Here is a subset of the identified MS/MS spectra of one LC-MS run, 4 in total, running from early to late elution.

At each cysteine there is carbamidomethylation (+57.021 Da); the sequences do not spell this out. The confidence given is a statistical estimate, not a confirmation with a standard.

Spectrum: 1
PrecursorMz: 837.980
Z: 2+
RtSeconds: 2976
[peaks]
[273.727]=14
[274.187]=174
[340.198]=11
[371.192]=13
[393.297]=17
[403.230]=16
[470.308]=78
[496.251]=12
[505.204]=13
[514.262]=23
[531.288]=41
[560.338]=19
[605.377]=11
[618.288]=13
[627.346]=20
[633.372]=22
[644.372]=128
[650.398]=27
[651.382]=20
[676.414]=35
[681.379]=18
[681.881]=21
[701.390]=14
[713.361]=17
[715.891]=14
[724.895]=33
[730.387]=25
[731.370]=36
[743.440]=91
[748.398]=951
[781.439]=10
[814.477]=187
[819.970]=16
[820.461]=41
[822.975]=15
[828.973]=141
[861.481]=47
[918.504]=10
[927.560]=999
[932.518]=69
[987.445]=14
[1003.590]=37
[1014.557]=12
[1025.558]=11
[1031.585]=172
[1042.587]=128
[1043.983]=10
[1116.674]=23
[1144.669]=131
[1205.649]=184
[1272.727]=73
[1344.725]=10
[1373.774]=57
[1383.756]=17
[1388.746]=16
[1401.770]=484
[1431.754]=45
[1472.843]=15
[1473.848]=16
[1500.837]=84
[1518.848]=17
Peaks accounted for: 274.187 [y2], 403.230 [y3], 531.288 [y4], 644.372 [y5], 743.440 [y6], 814.477 [y7], 927.560 [y8], 1042.587 [y9], 1205.649 [y10], 681.379 [y11 2+], 724.895 [y12 2+], 781.439 [y13 2+], 470.308 [b4], 633.372 [b5], 748.398 [b6], 861.481 [b7], 932.518 [b8], 1031.585 [b9], 1144.669 [b10], 1272.727 [b11], 1401.770 [b12], 701.390 [b12 2+], 1500.837 [b13], 514.262 [y4-NH3], 627.346 [y5-NH3], 1025.558 [y9-NH3], 1344.725 [y11-NH3], 1431.754 [y12-NH3], 715.891 [y12-H2O 2+], 730.387 [b6-H2O], 731.370 [b6-NH3], 1014.557 [b9-NH3], 1383.756 [b12-H2O], 605.377 [a5], 1003.590 [a9], 1116.674 [a10], 1373.774 [a12], 1472.843 [a13], 828.973 [precursor-H2O 2+], 371.192 [int(IQE)], 681.881 [y11 2+ 13C], 1473.848 [a13 13C]
Proposed peptides:
#1 ILSRYDIAVIQEVR (99%)
Modified residues: none
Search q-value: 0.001

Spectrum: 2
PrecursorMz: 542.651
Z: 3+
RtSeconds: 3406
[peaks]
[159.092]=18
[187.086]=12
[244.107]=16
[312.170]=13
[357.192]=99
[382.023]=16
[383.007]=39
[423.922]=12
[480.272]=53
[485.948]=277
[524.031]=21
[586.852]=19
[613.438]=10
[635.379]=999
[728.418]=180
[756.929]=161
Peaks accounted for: 586.852 [y11 2+], 635.379 [y12 2+], 423.922 [y12 3+], 728.418 [y13 2+], 485.948 [y13 3+], 756.929 [y14 2+], 357.192 [b3], 244.107 [int(GW)], 159.092 [imm(W)]
Proposed peptides:
#1 LGWPAGITLDLVSKR (90%)
Modified residues: none
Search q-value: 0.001
Protein's organism: Mus musculus

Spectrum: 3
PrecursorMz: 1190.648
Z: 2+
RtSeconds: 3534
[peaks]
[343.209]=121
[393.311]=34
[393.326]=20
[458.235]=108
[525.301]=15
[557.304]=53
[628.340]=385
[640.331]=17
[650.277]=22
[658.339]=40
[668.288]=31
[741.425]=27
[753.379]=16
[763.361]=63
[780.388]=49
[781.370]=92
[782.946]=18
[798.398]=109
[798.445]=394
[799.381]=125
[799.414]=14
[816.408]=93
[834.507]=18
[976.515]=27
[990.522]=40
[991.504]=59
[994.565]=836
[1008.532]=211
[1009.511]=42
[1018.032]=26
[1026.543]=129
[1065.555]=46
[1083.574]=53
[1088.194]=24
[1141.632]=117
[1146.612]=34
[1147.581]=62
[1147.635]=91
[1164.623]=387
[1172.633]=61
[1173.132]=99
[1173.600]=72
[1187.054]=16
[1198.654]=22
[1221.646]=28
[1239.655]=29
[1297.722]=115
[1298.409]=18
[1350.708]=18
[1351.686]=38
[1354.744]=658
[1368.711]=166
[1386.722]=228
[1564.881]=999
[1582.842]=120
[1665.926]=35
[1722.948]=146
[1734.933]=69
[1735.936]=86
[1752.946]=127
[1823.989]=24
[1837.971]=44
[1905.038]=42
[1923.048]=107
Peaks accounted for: 343.209 [y3], 458.235 [y4], 557.304 [y5], 628.340 [y6], 741.425 [y7], 798.445 [y8], 994.565 [y10], 1141.632 [y11], 1198.654 [y12], 1297.722 [y13], 1354.744 [y14], 1564.881 [y16], 782.946 [y16 2+], 1665.926 [y17], 1722.948 [y18], 1837.971 [y19], 976.515 [y20 2+], 658.339 [b6], 816.408 [b8], 1026.543 [b10], 1083.574 [b11], 1239.655 [b13], 1386.722 [b14], 1582.842 [b16], 1752.946 [b18], 1823.989 [b19], 1923.048 [b20], 1018.032 [y21-H2O 2+], 525.301 [b5-H2O], 640.331 [b6-H2O], 798.398 [b8-H2O], 799.381 [b8-NH3], 1008.532 [b10-H2O], 1009.511 [b10-NH3], 1065.555 [b11-H2O], 1164.623 [b12-H2O], 1221.646 [b13-H2O], 1368.711 [b14-H2O], 1734.933 [b18-H2O], 1735.936 [b18-NH3], 1905.038 [b20-H2O]
Proposed peptides:
#1 TLITNDGTPLGVGFPVGIAVDPAR (99%)
Modified residues: none
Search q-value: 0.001
Protein's organism: Mus musculus

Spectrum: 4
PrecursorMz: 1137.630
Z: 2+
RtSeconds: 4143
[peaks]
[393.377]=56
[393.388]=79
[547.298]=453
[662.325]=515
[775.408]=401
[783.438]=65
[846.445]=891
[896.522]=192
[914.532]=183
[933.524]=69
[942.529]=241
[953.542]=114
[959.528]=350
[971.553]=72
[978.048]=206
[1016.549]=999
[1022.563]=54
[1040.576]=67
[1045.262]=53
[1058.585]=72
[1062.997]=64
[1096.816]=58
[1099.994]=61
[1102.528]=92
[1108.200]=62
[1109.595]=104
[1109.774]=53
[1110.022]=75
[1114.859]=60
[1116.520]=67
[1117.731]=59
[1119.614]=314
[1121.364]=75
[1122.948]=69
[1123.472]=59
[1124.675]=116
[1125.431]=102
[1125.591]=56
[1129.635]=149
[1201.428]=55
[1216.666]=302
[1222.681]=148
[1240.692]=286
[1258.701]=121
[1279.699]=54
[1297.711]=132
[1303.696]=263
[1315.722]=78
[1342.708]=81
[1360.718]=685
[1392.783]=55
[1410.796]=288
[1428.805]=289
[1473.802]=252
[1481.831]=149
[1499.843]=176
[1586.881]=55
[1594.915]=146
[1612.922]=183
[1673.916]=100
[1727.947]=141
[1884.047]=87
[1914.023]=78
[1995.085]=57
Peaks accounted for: 547.298 [y4], 662.325 [y5], 775.408 [y6], 846.445 [y7], 959.528 [y8], 1016.549 [y9], 1129.635 [y10], 1216.666 [y11], 1303.696 [y12], 1360.718 [y13], 1473.802 [y14], 1586.881 [y15], 1673.916 [y16], 1884.047 [y18], 942.529 [y18 2+], 978.048 [y19 2+], 914.532 [b9], 971.553 [b10], 1058.585 [b11], 1258.701 [b13], 1315.722 [b14], 1428.805 [b15], 1499.843 [b16], 1612.922 [b17], 1727.947 [b18], 1914.023 [b19], 1342.708 [y13-H2O], 933.524 [y18-H2O 2+], 783.438 [b8-H2O], 896.522 [b9-H2O], 953.542 [b10-H2O], 1040.576 [b11-H2O], 1240.692 [b13-H2O], 1297.711 [b14-H2O], 1410.796 [b15-H2O], 1481.831 [b16-H2O], 1594.915 [b17-H2O], 1995.085 [b20-H2O]
Proposed peptides:
#1 TAFAPLSLLGSSLGLALDWVSR (99%)
Modified residues: none
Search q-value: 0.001
Protein's organism: Mus musculus

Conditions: This one is from Mus musculus. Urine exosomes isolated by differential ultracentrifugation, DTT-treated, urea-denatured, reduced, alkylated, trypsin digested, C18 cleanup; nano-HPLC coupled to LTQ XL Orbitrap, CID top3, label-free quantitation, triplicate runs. Peptides were generated by digestion with trypsin. Note that fragmentation was by CID.